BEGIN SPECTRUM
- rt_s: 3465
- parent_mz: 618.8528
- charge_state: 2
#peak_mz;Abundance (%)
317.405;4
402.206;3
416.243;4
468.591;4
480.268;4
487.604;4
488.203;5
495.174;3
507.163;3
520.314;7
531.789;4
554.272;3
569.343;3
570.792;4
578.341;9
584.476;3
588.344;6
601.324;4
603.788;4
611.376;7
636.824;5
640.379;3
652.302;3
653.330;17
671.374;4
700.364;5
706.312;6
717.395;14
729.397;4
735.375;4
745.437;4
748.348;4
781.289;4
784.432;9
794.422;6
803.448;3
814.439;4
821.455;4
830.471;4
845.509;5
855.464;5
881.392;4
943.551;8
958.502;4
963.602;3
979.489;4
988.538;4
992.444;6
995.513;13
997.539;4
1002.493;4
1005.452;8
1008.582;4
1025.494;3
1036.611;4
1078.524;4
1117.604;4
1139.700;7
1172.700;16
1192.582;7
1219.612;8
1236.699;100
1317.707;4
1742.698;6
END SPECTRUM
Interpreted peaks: [(520.314, "y4"), (821.455, "y6"), (995.513, "y8"), (416.243, "b4"), (717.395, "b6"), (830.471, "b7"), (943.551, "b8"), (700.364, "b6-NH3"), (1236.699, "prec")]
Match: KLSSW[+15.9949]VLLM[+15.9949]K (confidence 40%)

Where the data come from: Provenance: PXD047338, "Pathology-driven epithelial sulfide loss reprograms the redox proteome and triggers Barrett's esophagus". The specimen is from Homo sapiens. Sample conditions: material: esophageal biopsy. Digested with trypsin. MS instrument: timsTOF Pro 2.